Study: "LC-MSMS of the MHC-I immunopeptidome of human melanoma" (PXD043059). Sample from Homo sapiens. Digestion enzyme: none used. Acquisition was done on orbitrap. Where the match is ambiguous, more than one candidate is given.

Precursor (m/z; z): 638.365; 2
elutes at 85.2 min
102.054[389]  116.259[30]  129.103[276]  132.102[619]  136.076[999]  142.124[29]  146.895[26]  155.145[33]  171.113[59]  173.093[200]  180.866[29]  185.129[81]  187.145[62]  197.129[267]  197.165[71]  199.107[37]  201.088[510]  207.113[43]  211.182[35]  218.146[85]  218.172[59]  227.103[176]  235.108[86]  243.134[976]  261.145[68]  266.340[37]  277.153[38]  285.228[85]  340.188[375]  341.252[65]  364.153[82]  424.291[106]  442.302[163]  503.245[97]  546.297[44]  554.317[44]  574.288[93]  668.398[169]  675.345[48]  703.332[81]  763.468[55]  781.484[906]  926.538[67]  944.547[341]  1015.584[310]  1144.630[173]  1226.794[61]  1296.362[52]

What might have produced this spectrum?
#1 KVLTPELYAEL, probability 99%

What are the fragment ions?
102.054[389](imm(E))  116.259[30](n/a)  129.103[276](n/a)  132.102[619](y1)  136.076[999](imm(Y))  142.124[29](n/a)  146.895[26](n/a)  155.145[33](n/a)  171.113[59](int TP-CO)  173.093[200](int AE-CO)  180.866[29](n/a)  185.129[81](n/a)  187.145[62](n/a)  197.129[267](n/a)  197.165[71](n/a)  199.107[37](int TP)  201.088[510](int AE)  207.113[43](int YA-CO)  211.182[35](n/a)  218.146[85](n/a)  218.172[59](n/a)  227.103[176](int PE)  235.108[86](int YA)  243.134[976](y2-H2O)  261.145[68](y2)  266.340[37](n/a)  277.153[38](int LY)  285.228[85](n/a)  340.188[375](int PEL)  341.252[65](b3)  364.153[82](int YAE)  424.291[106](b4-H2O)  442.302[163](b4)  503.245[97](n/a)  546.297[44](n/a)  554.317[44](n/a)  574.288[93](int PELYA)  668.398[169](b6)  675.345[48](n/a)  703.332[81](int PELYAE)  763.468[55](b7-H2O)  781.484[906](b7)  926.538[67](b8-H2O)  944.547[341](b8)  1015.584[310](b9)  1144.630[173](b10)  1226.794[61](n/a)  1296.362[52](n/a)

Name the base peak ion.
mz=136.076; ion=imm(Y); description=the immonium ion of tyrosine